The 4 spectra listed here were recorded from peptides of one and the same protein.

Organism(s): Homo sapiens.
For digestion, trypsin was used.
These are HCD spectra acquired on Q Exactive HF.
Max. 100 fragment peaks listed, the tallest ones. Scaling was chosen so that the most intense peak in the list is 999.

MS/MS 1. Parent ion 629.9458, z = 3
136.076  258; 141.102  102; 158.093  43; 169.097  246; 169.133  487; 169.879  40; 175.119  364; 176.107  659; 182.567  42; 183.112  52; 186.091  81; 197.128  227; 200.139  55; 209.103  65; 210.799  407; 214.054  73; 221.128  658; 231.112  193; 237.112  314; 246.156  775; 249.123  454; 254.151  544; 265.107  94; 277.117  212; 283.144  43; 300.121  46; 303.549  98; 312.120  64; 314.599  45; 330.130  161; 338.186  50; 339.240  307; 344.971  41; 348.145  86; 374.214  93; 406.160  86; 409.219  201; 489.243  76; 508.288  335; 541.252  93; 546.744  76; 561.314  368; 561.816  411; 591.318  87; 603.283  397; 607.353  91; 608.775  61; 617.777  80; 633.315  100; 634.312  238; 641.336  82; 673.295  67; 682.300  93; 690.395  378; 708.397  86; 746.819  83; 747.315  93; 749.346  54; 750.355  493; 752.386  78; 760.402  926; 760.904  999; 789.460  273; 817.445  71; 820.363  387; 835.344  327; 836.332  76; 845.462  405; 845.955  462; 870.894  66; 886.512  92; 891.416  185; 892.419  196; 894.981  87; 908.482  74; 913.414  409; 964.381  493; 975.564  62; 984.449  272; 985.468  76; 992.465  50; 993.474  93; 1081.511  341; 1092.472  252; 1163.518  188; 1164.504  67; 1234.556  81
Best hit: FTFEEAAKECENQDAR (confidence 0.99)
Fragment matches: y1 = 175.119, y2 = 246.156, y4 = 489.243, y5 = 603.283, y7 = 835.344, y8 = 964.381, y9 = 1092.472, y9(2+) = 546.744, y10 = 1163.518, y11 = 1234.556, y11(2+) = 617.777, y12(2+) = 682.300, y13(2+) = 746.819, y14(2+) = 820.363, y15(2+) = 870.894, b2 = 249.123, y1-NH3 = 158.093, y11-H2O(2+) = 608.775, y12-H2O(2+) = 673.295, b2-H2O = 231.112, a2 = 221.128, int EEA-H2O = 312.120, int EEA = 330.130, int FEE = 406.160, y13(2+) M+1 = 747.315

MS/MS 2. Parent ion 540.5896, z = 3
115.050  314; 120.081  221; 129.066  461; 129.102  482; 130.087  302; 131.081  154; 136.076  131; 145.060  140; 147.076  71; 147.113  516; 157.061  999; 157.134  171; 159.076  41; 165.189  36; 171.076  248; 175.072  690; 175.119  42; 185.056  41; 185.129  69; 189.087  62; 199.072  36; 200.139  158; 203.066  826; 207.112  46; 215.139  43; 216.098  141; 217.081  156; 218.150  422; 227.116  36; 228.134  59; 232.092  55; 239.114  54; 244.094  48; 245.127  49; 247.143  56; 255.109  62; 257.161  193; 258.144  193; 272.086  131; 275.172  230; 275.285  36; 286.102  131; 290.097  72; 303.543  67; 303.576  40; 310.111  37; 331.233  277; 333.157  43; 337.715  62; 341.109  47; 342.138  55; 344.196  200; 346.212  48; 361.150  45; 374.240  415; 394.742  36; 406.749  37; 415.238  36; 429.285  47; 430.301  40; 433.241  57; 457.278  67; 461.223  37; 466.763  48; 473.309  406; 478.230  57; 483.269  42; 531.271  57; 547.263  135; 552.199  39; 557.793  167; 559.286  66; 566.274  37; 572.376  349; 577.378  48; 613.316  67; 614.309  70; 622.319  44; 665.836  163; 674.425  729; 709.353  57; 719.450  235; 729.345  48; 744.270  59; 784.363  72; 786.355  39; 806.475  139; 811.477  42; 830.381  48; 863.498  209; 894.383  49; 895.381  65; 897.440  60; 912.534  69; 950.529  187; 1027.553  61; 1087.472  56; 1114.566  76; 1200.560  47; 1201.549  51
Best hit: SDSSESDTHPFVIAK (confidence 0.99)
Fragment matches: y1 = 147.113, y2 = 218.150, y3 = 331.233, y4 = 430.301, y5 = 577.378, y6 = 674.425, y6(2+) = 337.715, y7 = 811.477, y8 = 912.534, y9 = 1027.553, y10(2+) = 557.793, y11(2+) = 622.319, y12(2+) = 665.836, y13(2+) = 709.353, b2 = 203.066, b3 = 290.097, y1-H2O = 129.102, y1-NH3 = 130.087, y2-H2O = 200.139, y11-H2O(2+) = 613.316, b2-H2O = 185.056, b3-H2O = 272.086, a2 = 175.072, int PFV = 344.196, int PFVI = 457.278, Imm-F = 120.081

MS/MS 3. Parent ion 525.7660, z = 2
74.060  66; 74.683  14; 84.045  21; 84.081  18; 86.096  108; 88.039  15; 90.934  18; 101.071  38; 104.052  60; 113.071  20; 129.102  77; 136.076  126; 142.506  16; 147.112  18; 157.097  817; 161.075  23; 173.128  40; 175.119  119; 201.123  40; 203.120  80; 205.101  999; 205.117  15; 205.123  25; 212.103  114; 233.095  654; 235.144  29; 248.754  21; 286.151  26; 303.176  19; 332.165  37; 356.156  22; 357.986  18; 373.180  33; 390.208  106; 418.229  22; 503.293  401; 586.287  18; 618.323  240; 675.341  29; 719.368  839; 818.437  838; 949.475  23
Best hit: TMVTDLSQR (confidence 0.99)
Fragment matches: y1 = 175.119, y2 = 303.176, y3 = 390.208, y4 = 503.293, y5 = 618.323, y6 = 719.368, y7 = 818.437, y8 = 949.475, b2 = 233.095, b3 = 332.165, y2-NH3 = 286.151, y3-NH3 = 373.180, a1 = 74.060, a2 = 205.101, int VT-CO = 173.128, int VT = 201.123, Imm-Q-NH3 = 84.045, Imm-L/I = 86.096, Imm-D = 88.039, Imm-Q = 101.071, Imm-M = 104.052

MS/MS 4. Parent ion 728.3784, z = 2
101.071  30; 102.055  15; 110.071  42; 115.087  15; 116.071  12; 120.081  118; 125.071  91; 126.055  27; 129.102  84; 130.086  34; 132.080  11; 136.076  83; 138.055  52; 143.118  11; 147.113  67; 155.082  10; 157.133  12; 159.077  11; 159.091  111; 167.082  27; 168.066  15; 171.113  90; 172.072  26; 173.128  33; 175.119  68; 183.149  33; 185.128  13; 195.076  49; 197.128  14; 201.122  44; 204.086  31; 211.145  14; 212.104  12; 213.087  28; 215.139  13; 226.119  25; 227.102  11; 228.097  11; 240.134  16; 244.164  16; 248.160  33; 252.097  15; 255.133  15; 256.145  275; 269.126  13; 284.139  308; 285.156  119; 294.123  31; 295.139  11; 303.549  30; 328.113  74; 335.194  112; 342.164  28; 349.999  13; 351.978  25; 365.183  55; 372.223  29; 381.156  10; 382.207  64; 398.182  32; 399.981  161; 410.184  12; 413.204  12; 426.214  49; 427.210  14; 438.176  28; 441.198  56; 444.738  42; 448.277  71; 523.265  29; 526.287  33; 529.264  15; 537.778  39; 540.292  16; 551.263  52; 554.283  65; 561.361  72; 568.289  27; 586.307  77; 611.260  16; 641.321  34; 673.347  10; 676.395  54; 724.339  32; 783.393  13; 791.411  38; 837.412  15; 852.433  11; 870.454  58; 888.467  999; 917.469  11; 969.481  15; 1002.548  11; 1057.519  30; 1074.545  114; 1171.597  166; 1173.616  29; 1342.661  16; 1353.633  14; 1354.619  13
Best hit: IGNPWPDDLLSTK (confidence 0.99)
Fragment matches: y1 = 147.113, y2 = 248.160, y3 = 335.194, y4 = 448.277, y5 = 561.361, y6 = 676.395, y7 = 791.411, y8 = 888.467, y8(2+) = 444.738, y9 = 1074.545, y9(2+) = 537.778, y10 = 1171.597, y10(2+) = 586.307, y12 = 1342.661, b2 = 171.113, b3 = 285.156, b4 = 382.207, b5 = 568.289, y1-H2O = 129.102, y1-NH3 = 130.086, y8-H2O = 870.454, y9-NH3 = 1057.519, y9-NH3(2+) = 529.264, b4-NH3 = 365.183, b5-NH3 = 551.263, a2 = 143.118, a5 = 540.292, int GN = 172.072, int LS-CO = 173.128, int LS = 201.122, int NP = 212.104, int PD = 213.087, int PW-CO = 256.145, int GNP = 269.126, int PW = 284.139, int PDD = 328.113, int NPW = 398.182, int PDDL = 441.198, int PDDLL = 554.283, Imm-W = 159.091

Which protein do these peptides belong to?
Versican core protein (VCAN, P13611).